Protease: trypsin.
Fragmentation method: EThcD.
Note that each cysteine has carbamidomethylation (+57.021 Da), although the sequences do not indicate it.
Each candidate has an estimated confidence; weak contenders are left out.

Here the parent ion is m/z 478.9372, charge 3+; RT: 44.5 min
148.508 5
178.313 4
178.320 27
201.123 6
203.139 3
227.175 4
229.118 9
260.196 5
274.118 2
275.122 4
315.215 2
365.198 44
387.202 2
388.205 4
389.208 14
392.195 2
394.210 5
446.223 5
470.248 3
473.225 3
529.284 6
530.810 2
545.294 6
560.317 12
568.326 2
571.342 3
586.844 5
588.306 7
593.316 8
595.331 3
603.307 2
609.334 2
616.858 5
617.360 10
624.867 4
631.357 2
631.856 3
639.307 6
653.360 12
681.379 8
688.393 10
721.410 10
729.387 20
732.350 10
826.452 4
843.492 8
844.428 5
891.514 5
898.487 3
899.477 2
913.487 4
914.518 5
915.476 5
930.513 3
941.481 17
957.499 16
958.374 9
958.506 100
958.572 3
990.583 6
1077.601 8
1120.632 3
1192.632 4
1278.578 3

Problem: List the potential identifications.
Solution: GELEVLGKHPDIK
Confidence: 0.99
Lower-ranked matches: -

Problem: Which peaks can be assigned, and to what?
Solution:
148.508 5 n/a
178.313 4 n/a
178.320 27 n/a
201.123 6 n/a
203.139 3 n/a
227.175 4 n/a
229.118 9 n/a
260.196 5 y_2
274.118 2 n/a
275.122 4 n/a
315.215 2 n/a
365.198 44 n/a
387.202 2 n/a
388.205 4 n/a
389.208 14 n/a
392.195 2 n/a
394.210 5 n/a
446.223 5 c_4
470.248 3 n/a
473.225 3 n/a
529.284 6 n/a
530.810 2 n/a
545.294 6 c_5
560.317 12 z_10^2+
568.326 2 y_10^2+
571.342 3 n/a
586.844 5 n/a
588.306 7 b_11^2+
593.316 8 z_5
595.331 3 n/a
603.307 2 n/a
609.334 2 y_5
616.858 5 z_11^2+
617.360 10 n/a
624.867 4 y_11^2+
631.357 2 n/a
631.856 3 n/a
639.307 6 n/a
653.360 12 c_12^2+
681.379 8 z_12^2+
688.393 10 n/a
721.410 10 z_6
729.387 20 n/a
732.350 10 n/a
826.452 4 n/a
843.492 8 c_8
844.428 5 n/a
891.514 5 z_8
898.487 3 n/a
899.477 2 n/a
913.487 4 n/a
914.518 5 n/a
915.476 5 n/a
930.513 3 n/a
941.481 17 n/a
957.499 16 n/a
958.374 9 n/a
958.506 100 n/a
958.572 3 n/a
990.583 6 z_9
1077.601 8 c_10
1120.632 3 z_10+1
1192.632 4 c_11
1278.578 3 n/a